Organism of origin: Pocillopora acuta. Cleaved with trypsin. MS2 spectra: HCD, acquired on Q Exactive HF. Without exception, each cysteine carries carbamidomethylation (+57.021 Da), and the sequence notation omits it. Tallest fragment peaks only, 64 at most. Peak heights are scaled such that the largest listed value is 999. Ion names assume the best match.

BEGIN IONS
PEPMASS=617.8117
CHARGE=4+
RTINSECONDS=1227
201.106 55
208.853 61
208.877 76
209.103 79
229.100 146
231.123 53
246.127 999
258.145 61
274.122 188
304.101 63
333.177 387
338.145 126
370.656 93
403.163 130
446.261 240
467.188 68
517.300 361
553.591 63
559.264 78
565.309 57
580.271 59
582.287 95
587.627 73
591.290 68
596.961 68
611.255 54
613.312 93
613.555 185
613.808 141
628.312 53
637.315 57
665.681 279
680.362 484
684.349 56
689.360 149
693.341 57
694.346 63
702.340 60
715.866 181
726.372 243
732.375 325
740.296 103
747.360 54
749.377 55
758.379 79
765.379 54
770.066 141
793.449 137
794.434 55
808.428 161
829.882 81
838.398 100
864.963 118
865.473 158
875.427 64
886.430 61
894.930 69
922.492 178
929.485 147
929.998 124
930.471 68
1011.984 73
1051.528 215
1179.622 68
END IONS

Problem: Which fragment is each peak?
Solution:
y3 +GEK 333.18
y4 +I 446.26
y5 +A 517.30
y6 +Y 680.36
y7 +I 793.45
y8 +E 922.49
y9 +E 1051.53
y10 +K 1179.62
y12^2+ +HN 715.87
y14^2+ +GK 808.43
y15^2+ +I 864.96
y16^2+ +E 929.49
y17^3+ +H 665.68
y18^3+ +A 689.36
y19^3+ +E 732.38
y20^3+ +L 770.07
b2 +CL 274.12
b3 +E 403.16
b5 +AH 611.26
b6 +E 740.30
b6^2+ 370.66
b14^2+ 838.40
b14^3+ 559.26
b15^2+ +I 894.93
b15^3+ 596.96
b17^2+ +YA 1011.98
y2-H2O 258.15
b14-NH3^2+ 829.88
b15-NH3^2+ 886.43
a2 246.13
parent-H2O^4+ 613.31
parent-NH3^4+ 613.56
internal AH 209.10
internal EAH 338.15
internal EAHE 467.19
parent-NH3^4+ isotope 613.81

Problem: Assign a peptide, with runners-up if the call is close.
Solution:
- CLEAHEIGKHNKEEIYAIGEK: 0.99

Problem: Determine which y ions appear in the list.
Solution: y3, y4, y5, y6, y7, y8, y9, y10, y12, y14, y15, y16, y17, y18, y19 and y20.

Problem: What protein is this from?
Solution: GST C-terminal domain-containing protein (pdam_00007188, A0A3M6USA9, Pocillopora damicornis), residues 203 to 223 (shared; other genes: 1).